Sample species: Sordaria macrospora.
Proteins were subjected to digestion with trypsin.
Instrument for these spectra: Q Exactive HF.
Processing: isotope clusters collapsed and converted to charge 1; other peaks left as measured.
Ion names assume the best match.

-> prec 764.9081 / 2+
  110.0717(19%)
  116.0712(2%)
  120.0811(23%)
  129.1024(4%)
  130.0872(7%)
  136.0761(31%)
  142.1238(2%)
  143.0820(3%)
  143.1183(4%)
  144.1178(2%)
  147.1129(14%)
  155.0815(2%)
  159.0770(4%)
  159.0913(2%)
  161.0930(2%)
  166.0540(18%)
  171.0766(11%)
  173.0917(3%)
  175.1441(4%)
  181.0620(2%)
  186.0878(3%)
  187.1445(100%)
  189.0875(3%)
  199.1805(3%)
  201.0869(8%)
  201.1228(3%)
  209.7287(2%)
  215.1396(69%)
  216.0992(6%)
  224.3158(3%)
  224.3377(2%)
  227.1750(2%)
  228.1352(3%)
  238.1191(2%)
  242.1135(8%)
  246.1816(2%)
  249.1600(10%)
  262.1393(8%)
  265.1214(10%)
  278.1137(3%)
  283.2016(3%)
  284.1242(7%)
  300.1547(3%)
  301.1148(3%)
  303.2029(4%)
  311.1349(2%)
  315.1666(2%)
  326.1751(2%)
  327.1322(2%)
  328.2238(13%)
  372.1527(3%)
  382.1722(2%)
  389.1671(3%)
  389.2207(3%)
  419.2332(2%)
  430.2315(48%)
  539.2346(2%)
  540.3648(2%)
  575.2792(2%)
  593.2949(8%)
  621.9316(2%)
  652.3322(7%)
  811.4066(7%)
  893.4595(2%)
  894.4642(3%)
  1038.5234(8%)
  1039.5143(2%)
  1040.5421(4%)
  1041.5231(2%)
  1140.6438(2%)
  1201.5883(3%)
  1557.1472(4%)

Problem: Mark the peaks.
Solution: 120.0811 -> F immonium | 129.1024 -> y1-H2O+ | 130.0872 -> y1-NH3+ | 136.0761 -> Y immonium | 147.1129 -> y1+ | 187.1445 -> a2+ | 199.1805 -> internal LL-CO | 215.1396 -> b2+ | 227.1750 -> internal LL | 228.1352 -> internal GGI | 262.1393 -> y2+ | 278.1137 -> internal YGG | 284.1242 -> internal PAD | 315.1666 -> y3-H2O+ | 328.2238 -> b3+ | 389.2207 -> internal GIFA | 430.2315 -> y4+ | 575.2792 -> y5-H2O+ | 593.2949 -> y5+ | 811.4066 -> y7+ | 1038.5234 -> y10+ | 1201.5883 -> y11+

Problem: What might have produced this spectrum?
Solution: TLLYGGIFAYPADK (confidence 99%)

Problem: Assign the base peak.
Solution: mz=187.1445; ion=a2+; description=the first 2 residues (TL), charge 1+, minus CO

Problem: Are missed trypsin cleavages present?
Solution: The peptide contains none.